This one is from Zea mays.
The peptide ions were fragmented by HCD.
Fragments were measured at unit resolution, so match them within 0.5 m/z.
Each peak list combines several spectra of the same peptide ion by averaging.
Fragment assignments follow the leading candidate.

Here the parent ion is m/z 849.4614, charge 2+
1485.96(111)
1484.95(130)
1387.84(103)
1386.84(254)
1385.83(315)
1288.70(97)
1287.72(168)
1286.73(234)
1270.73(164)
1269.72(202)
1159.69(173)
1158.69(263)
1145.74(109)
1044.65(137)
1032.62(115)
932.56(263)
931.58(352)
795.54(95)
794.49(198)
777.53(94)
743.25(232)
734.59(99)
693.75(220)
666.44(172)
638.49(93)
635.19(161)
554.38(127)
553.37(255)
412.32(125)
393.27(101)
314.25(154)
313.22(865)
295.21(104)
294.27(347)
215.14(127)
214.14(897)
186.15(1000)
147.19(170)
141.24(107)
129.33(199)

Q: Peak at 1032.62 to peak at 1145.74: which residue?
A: It works out to 113.12, which fits leucine or isoleucine (L/I) (residue mass 113.08).

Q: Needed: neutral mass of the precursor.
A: Computed: 1696.908 Da. Method: (m/z − 1.00728) × 2.

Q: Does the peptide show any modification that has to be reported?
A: Yes, specifically carbamidomethylation on C11.

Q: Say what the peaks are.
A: y1 147.19 | y2 294.27 | y3 393.27 | y4 553.37 | y5 666.44 | y6 794.49 | y7 931.58 | y8 1044.65 | y9 1158.69 | y10 1286.73 | y11 1385.83 | y11^2 693.75 | y12 1484.95 | y12^2 743.25 | b2 214.14 | b3 313.22 | b4 412.32 | b9 1032.62 | b10 1145.74 | y6-NH3 777.53 | y10-NH3 1269.72 | a2 186.15 | y6 13C 795.54 | y7 13C 932.56 | y9 13C 1159.69 | y10-NH3 13C 1270.73 | y12 13C 1485.96

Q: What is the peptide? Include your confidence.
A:
1. NVVVQNLHQIC(cam)VFK (confidence 99%)

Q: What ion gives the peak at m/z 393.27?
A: What appears at m/z 393.27 is y3, namely the last 3 residues (VFK), charge 1+.